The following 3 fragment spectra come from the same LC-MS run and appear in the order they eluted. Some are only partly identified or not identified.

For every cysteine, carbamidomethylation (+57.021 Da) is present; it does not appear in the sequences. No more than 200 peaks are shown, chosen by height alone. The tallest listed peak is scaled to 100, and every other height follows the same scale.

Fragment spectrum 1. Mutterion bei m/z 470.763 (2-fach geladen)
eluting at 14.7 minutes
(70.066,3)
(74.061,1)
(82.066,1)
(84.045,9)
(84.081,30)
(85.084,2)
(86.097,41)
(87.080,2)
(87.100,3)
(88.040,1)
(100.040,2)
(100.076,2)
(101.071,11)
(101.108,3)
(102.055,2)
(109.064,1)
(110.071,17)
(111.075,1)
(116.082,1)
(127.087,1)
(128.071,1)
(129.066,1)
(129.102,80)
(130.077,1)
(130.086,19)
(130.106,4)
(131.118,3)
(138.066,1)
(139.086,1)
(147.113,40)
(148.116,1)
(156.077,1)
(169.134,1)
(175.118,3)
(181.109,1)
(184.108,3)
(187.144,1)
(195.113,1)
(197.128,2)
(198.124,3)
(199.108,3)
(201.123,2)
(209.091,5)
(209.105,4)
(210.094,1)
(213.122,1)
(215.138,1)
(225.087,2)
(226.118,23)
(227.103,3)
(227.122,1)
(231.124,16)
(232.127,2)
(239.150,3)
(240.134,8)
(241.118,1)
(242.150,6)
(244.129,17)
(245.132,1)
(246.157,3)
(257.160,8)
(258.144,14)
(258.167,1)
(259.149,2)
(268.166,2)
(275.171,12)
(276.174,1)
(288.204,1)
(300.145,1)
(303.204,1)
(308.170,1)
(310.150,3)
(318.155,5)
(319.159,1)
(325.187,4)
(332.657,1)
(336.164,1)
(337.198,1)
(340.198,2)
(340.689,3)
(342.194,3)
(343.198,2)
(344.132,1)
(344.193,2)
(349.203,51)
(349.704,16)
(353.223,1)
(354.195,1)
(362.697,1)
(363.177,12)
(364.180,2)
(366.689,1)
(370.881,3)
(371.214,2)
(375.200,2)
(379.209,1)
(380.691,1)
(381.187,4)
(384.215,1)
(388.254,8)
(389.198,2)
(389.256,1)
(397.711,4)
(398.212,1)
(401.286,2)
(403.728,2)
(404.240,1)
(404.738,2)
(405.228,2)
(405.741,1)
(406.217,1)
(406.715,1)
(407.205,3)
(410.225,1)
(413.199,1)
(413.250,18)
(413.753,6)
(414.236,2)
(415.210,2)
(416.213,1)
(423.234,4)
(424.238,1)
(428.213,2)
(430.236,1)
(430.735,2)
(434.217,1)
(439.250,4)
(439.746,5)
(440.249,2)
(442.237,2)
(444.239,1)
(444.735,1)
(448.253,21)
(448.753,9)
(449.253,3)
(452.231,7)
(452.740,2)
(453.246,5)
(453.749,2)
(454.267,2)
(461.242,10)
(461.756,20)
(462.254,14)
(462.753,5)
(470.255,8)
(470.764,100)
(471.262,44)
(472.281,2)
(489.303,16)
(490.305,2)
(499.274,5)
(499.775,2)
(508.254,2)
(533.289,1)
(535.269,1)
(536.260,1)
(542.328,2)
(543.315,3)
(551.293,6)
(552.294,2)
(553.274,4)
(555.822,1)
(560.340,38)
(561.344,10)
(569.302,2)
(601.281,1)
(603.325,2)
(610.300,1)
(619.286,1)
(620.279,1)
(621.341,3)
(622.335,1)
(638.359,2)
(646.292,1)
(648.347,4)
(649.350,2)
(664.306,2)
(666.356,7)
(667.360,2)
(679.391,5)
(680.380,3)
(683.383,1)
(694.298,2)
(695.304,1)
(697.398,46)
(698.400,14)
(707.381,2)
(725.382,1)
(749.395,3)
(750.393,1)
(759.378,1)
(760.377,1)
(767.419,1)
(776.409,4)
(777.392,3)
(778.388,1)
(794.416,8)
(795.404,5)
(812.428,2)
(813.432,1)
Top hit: DKHATLQK - very strong, 99%
Peak assignments: 74.061 is imm. T, 84.045 is imm. Q-NH3, 84.081 is imm. K-NH3, 85.084 is imm. K-NH3+i, 86.097 is imm. L/I, 87.100 is imm. L/I+i, 88.040 is a1, 101.071 is imm. Q, 101.108 is imm. K, 110.071 is imm. H, 111.075 is imm. H+i, 129.102 is y1-H2O, 130.086 is y1-NH3, 130.106 is y1-H2O+i, 147.113 is y1, 148.116 is y1+i, 181.109 is int(HA-CO), 187.144 is int(TL-CO), 197.128 is int(TL-H2O), 209.105 is int(HA), 215.138 is int(TL), 226.118 is b2-H2O, 227.103 is b2-NH3, 227.122 is b2-H2O+i, 242.150 is int(LQ), 244.129 is b2, 245.132 is b2+i, 257.160 is y2-H2O, 258.144 is y2-NH3, 259.149 is y2-NH3+i, 275.171 is y2, 276.174 is y2+i, 310.150 is int(HAT), 325.187 is int(TLQ-H2O), 337.198 is int(KHA), 340.198 is y6-H2O²⁺, 340.689 is y6-NH3²⁺, 343.198 is int(TLQ), 349.203 is y6²⁺, 349.704 is y6²⁺+i, 363.177 is b3-H2O, 364.180 is b3-H2O+i, 381.187 is b3, 388.254 is y3, 389.198 is b7-NH3²⁺, 389.256 is y3+i, 397.711 is b7²⁺, 398.212 is b7²⁺+i, 404.240 is y7-H2O²⁺, 404.738 is y7-NH3²⁺, 413.250 is y7²⁺, 413.753 is y7²⁺+i, 414.236 is int(ATLQ), 423.234 is int(HATL), 424.238 is int(HATL)+i, 434.217 is b4-H2O, 461.756 is prec-H2O²⁺, 462.254 is prec-H2O²⁺+i, 462.753 is prec-H2O²⁺+2i, 470.764 is prec²⁺, 471.262 is prec²⁺+i, 489.303 is y4, 490.305 is y4+i, 542.328 is y5-H2O, 543.315 is y5-NH3, 553.274 is b5, 560.340 is y5, 561.344 is y5+i, 638.359 is a6, 648.347 is b6-H2O, 649.350 is b6-H2O+i, 666.356 is b6, 667.360 is b6+i, 679.391 is y6-H2O, 697.398 is y6, 698.400 is y6+i, 776.409 is b7-H2O, 777.392 is b7-NH3, 794.416 is b7

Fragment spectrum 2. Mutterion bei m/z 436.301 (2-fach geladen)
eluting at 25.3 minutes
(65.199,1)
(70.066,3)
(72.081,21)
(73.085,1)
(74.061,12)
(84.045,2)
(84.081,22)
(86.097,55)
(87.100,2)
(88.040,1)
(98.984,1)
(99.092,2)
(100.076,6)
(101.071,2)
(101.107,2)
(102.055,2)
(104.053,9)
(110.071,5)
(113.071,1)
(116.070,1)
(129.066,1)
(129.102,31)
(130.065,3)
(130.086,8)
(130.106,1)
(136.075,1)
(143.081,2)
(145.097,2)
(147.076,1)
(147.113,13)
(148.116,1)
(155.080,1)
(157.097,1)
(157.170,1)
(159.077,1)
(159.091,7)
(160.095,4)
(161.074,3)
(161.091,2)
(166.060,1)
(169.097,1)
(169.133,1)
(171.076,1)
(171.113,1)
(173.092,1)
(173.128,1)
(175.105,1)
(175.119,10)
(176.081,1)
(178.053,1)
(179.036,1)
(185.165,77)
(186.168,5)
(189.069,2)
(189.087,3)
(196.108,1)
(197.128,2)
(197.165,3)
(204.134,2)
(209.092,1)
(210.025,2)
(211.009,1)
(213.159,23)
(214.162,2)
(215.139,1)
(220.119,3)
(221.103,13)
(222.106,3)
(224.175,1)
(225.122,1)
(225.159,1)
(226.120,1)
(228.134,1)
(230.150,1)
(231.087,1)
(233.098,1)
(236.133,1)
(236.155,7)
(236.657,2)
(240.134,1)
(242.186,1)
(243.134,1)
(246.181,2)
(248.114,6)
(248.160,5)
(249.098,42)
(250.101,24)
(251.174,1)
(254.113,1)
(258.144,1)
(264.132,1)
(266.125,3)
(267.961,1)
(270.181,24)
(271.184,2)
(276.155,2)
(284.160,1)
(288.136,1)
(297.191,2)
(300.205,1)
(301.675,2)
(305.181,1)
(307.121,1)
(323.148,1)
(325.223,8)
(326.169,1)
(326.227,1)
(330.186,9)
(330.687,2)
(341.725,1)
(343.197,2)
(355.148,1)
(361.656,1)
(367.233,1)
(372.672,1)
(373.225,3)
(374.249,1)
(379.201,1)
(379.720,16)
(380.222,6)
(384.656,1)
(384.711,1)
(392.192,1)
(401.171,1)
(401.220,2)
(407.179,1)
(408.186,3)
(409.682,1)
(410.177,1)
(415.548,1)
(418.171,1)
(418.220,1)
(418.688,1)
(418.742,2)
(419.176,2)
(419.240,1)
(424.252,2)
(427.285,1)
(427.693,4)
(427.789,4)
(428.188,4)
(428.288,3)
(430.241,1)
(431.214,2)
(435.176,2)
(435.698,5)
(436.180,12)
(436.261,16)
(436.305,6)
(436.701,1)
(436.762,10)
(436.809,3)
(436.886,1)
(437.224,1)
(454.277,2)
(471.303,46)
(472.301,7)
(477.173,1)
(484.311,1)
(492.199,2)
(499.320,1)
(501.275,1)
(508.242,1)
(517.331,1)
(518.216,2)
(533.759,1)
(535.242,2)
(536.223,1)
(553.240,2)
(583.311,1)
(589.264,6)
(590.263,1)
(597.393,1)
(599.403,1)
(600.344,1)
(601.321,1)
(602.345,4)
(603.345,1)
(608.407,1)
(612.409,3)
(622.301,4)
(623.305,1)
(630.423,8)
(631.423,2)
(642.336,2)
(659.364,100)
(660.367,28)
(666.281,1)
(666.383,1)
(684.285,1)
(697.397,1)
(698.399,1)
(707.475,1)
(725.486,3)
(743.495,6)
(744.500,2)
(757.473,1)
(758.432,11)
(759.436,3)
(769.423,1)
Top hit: KILIKEK - weak, 60%
Peak assignments: 84.045 is imm. E-H2O, 84.081 is imm. K-NH3, 86.097 is imm. L/I, 87.100 is imm. L/I+i, 101.107 is a1, 102.055 is imm. E, 129.102 is y1-H2O, 130.086 is y1-NH3, 130.106 is y1-H2O+i, 147.113 is y1, 148.116 is y1+i, 224.175 is b2-H2O, 225.159 is b2-NH3, 242.186 is b2, 258.144 is y2-H2O, 276.155 is y2, 427.789 is prec-NH3²⁺, 428.288 is prec-NH3²⁺+i, 499.320 is y4-H2O, 517.331 is y4, 612.409 is y5-H2O, 630.423 is y5, 631.423 is y5+i, 707.475 is b6-H2O, 725.486 is b6, 743.495 is y6, 744.500 is y6+i

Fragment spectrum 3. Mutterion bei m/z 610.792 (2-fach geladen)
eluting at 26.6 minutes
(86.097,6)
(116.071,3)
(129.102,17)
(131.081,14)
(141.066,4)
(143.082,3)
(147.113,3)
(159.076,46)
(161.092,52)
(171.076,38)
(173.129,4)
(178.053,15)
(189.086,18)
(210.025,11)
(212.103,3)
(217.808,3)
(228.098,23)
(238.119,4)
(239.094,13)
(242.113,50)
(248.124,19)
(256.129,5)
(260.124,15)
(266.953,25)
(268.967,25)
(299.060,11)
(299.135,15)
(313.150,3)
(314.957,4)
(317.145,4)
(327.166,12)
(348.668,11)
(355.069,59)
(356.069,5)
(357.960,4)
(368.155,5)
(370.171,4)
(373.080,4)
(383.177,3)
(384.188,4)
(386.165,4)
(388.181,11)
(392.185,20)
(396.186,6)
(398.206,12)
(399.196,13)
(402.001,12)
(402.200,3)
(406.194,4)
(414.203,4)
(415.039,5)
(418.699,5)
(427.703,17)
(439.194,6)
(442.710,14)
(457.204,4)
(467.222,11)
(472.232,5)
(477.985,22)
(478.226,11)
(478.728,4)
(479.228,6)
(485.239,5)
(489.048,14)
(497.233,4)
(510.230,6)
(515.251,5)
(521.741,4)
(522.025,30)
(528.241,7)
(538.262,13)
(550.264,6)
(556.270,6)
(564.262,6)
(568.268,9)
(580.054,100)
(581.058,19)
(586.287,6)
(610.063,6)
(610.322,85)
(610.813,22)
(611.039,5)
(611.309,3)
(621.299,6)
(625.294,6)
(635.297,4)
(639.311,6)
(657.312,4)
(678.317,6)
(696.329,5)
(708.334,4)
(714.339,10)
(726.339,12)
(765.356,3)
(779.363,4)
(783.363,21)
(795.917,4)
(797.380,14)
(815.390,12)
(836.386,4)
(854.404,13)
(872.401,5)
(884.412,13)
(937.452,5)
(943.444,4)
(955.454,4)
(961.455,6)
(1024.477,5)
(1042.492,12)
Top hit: STAPSAAASASASAA - very strong, 99%
Peak assignments: 143.082 is y2-H2O, 161.092 is y2, 171.076 is b2-H2O, 189.086 is b2, 238.119 is int(APS-H2O), 242.113 is b3-H2O, 248.124 is y3, 256.129 is int(APS), 260.124 is b3, 317.145 is int(ASAS), 327.166 is int(APSA), 388.181 is y5-H2O, 398.206 is int(PSAAA), 406.194 is y5, 485.239 is int(PSAAAS), 497.233 is b6-H2O, 515.251 is b6, 564.262 is y7, 568.268 is b7-H2O, 586.287 is b7, 635.297 is y8, 639.311 is b8-H2O, 657.312 is b8, 726.339 is b9-H2O, 797.380 is b10-H2O, 815.390 is b10, 884.412 is b11-H2O, 943.444 is y12-H2O, 955.454 is b12-H2O, 961.455 is y12, 1042.492 is b13-H2O

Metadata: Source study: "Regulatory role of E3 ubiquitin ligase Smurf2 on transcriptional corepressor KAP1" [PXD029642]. Taxonomy: Homo sapiens. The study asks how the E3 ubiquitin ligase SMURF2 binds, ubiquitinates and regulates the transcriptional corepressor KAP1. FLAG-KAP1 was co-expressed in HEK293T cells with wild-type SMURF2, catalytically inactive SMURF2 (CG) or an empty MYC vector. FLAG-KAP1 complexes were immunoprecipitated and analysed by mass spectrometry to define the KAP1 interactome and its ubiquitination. Experimental condition: strain: HEK293T; material: cells; genotype: FLAG-KAP1 overexpression. Digested with trypsin. Fragmentation was carried out by HCD, with Q Exactive as the instrument.